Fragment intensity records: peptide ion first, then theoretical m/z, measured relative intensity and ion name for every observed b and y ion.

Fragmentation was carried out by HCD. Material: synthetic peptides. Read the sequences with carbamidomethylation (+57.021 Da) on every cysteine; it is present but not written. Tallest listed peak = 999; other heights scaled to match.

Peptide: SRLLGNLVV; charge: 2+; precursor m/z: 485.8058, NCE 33
<peaks>
118.086 (88) = y(1),
217.155 (97) = y(2),
244.140 (9) = b(2),
264.169 (4) = b(5)(2+),
321.190 (47) = b(6)(2+),
357.224 (12) = b(3),
377.732 (53) = b(7)(2+),
427.266 (3) = b(8)(2+),
470.309 (43) = b(4),
527.330 (46) = b(5),
614.387 (8) = y(6),
641.373 (902) = b(6),
727.471 (209) = y(7),
754.457 (999) = b(7),
853.525 (118) = b(8)
</peaks>

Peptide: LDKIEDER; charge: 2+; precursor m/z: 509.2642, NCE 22
<peaks>
175.119 (72) = y(1),
229.118 (65) = b(2),
304.162 (999) = y(2),
357.213 (134) = b(3),
395.209 (832) = y(6)(2+),
419.188 (66) = y(3),
452.722 (306) = y(7)(2+),
470.297 (176) = b(4),
548.231 (348) = y(4),
599.340 (44) = b(5),
661.315 (393) = y(5),
714.367 (686) = b(6),
789.410 (85) = y(6),
843.409 (33) = b(7),
904.437 (37) = y(7)
</peaks>

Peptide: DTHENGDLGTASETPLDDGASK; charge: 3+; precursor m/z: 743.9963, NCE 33
<peaks>
147.113 (127) = y(1),
217.082 (173) = b(2),
234.145 (78) = y(2),
353.174 (55) = y(7)(2+),
354.141 (68) = b(3),
362.203 (207) = y(4),
385.141 (52) = b(7)(2+),
401.701 (239) = y(8)(2+),
452.225 (125) = y(9)(2+),
470.194 (69) = b(9)(2+),
477.230 (171) = y(5),
483.183 (99) = b(4),
592.257 (168) = y(6),
654.248 (52) = b(6),
705.341 (117) = y(7),
769.275 (276) = b(7),
802.394 (999) = y(8),
903.442 (330) = y(9),
939.380 (179) = b(9),
1032.484 (78) = y(10),
1040.428 (87) = b(10),
1111.465 (62) = b(11),
1119.516 (181) = y(11)
</peaks>

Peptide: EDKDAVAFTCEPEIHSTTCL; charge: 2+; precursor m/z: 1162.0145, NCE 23
<peaks>
292.133 (303) = y(2),
373.172 (140) = b(3),
393.180 (143) = y(3),
488.199 (364) = b(4),
559.236 (453) = b(5),
581.260 (211) = y(5),
658.304 (999) = b(6),
682.295 (77) = b(12)(2+),
718.319 (850) = y(6),
729.341 (675) = b(7),
831.403 (266) = y(7),
876.410 (733) = b(8),
915.404 (93) = b(16)(2+),
960.445 (182) = y(8),
977.457 (335) = b(9),
1016.452 (119) = b(18)(2+),
1057.498 (900) = y(9),
1137.488 (116) = b(10),
1186.541 (220) = y(10),
1266.531 (335) = b(11),
1346.572 (218) = y(11),
1447.619 (449) = y(12),
1594.688 (277) = y(13),
1605.710 (85) = b(14),
1665.725 (436) = y(14),
1950.857 (91) = y(17)
</peaks>

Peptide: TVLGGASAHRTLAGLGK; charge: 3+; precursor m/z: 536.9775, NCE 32
<peaks>
147.113 (49) = y(1),
201.123 (270) = b(2),
204.134 (74) = y(2),
314.207 (9) = b(3),
317.218 (16) = y(3),
374.240 (49) = y(4),
445.277 (26) = y(5),
512.307 (9) = y(10)(2+),
555.823 (45) = y(11)(2+),
591.341 (23) = y(12)(2+),
619.852 (117) = y(13)(2+),
648.363 (564) = y(14)(2+),
657.357 (8) = b(8),
659.409 (8) = y(7),
704.905 (999) = y(15)(2+),
754.439 (9) = y(16)(2+),
815.510 (8) = y(8),
952.569 (28) = y(9),
1023.606 (7) = y(10),
1110.638 (10) = y(11)
</peaks>

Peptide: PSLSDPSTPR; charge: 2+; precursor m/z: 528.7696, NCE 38
<peaks>
175.119 (73) = y(1),
185.092 (265) = b(2),
272.172 (56) = y(2),
279.156 (22) = y(5)(2+),
298.176 (24) = b(3),
373.219 (12) = y(3),
385.208 (16) = b(4),
460.251 (24) = y(4),
500.235 (42) = b(5),
557.304 (999) = y(5),
672.331 (41) = y(6),
759.363 (138) = y(7),
872.447 (96) = y(8),
959.479 (178) = y(9)
</peaks>

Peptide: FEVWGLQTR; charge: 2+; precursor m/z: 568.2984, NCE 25
<peaks>
175.119 (26) = y(1),
276.167 (49) = y(2),
277.118 (999) = b(2),
376.187 (349) = b(3),
380.709 (60) = y(6)(2+),
404.225 (97) = y(3),
430.243 (177) = y(7)(2+),
494.764 (12) = y(8)(2+),
517.309 (86) = y(4),
562.266 (88) = b(4),
574.331 (717) = y(5),
619.287 (36) = b(5),
732.372 (17) = b(6),
760.410 (961) = y(6),
859.478 (614) = y(7),
961.478 (4) = b(8),
988.521 (57) = y(8)
</peaks>

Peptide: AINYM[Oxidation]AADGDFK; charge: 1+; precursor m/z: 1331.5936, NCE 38
<peaks>
147.113 (262) = y(1),
185.128 (428) = b(2),
294.181 (896) = y(2),
299.171 (999) = b(3),
409.208 (118) = y(3),
462.235 (210) = b(4),
466.230 (619) = y(4),
581.257 (313) = y(5),
652.294 (207) = y(6),
723.331 (147) = y(7)
</peaks>

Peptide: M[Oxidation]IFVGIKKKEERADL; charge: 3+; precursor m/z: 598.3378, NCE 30
<peaks>
132.102 (22) = y(1),
247.129 (5) = y(2),
261.127 (135) = b(2),
408.195 (116) = b(3),
430.727 (27) = y(7)(2+),
467.283 (5) = b(8)(2+),
474.267 (11) = y(4),
494.775 (49) = y(8)(2+),
507.264 (13) = b(4),
531.331 (9) = b(9)(2+),
558.822 (56) = y(9)(2+),
564.285 (8) = b(5),
603.310 (41) = y(5),
615.364 (21) = y(10)(2+),
643.875 (284) = y(11)(2+),
693.409 (331) = y(12)(2+),
732.352 (66) = y(6),
766.943 (999) = y(13)(2+),
823.485 (112) = y(14)(2+),
860.447 (70) = y(7),
988.542 (45) = y(8),
1116.637 (21) = y(9),
1286.743 (9) = y(11)
</peaks>

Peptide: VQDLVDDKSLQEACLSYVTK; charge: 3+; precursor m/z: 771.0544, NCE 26
<peaks>
147.113 (81) = y(1),
228.134 (395) = b(2),
248.160 (112) = y(2),
343.161 (275) = b(3),
347.229 (43) = y(3),
435.723 (23) = y(7)(2+),
456.245 (130) = b(4),
510.292 (37) = y(4),
555.314 (42) = b(5),
597.324 (156) = y(5),
599.792 (21) = y(10)(2+),
685.844 (51) = b(12)(2+),
710.408 (80) = y(6),
763.898 (59) = y(13)(2+),
821.411 (100) = y(14)(2+),
870.439 (173) = y(7),
878.925 (241) = y(15)(2+),
901.435 (224) = b(16)(2+),
928.459 (348) = y(16)(2+),
941.476 (168) = y(8),
985.001 (202) = y(17)(2+),
1000.495 (39) = b(9),
1042.514 (999) = y(18)(2+),
1070.519 (162) = y(9),
1106.544 (33) = y(19)(2+),
1198.577 (78) = y(10),
1398.693 (60) = y(12)
</peaks>

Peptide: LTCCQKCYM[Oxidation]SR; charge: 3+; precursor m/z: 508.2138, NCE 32
<peaks>
175.119 (84) = y(1),
215.139 (171) = b(2),
262.151 (76) = y(2),
366.644 (15) = y(5)(2+),
409.186 (81) = y(3),
430.691 (50) = y(6)(2+),
494.721 (15) = y(7)(2+),
535.200 (12) = b(4),
572.250 (158) = y(4),
574.736 (316) = y(8)(2+),
654.751 (937) = y(9)(2+),
705.275 (999) = y(10)(2+),
732.280 (258) = y(5),
860.375 (146) = y(6),
988.434 (97) = y(7),
1148.465 (68) = y(8)
</peaks>

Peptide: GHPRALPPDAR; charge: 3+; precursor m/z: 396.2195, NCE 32
<peaks>
175.119 (99) = y(1),
195.088 (457) = b(2),
224.624 (31) = b(4)(2+),
229.622 (10) = y(4)(2+),
246.156 (999) = y(2),
260.143 (31) = b(5)(2+),
278.148 (78) = y(5)(2+),
292.140 (4) = b(3),
316.685 (56) = b(6)(2+),
361.183 (35) = y(3),
365.211 (21) = b(7)(2+),
448.242 (35) = b(4),
458.236 (206) = y(4),
496.785 (490) = y(9)(2+),
519.279 (62) = b(5),
555.289 (198) = y(5),
632.363 (141) = b(6),
668.373 (18) = y(6),
739.410 (51) = y(7)
</peaks>

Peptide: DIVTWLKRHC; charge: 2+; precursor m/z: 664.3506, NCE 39
<peaks>
179.048 (527) = y(1),
229.118 (999) = b(2),
316.107 (282) = y(2),
328.187 (183) = b(3),
357.197 (49) = y(5)(2+),
429.234 (132) = b(4),
450.237 (108) = y(6)(2+),
472.209 (236) = y(3),
500.761 (188) = y(7)(2+),
550.295 (67) = y(8)(2+),
600.303 (398) = y(4),
713.388 (484) = y(5),
899.467 (408) = y(6),
1000.515 (577) = y(7),
1012.594 (21) = b(8),
1099.583 (165) = y(8)
</peaks>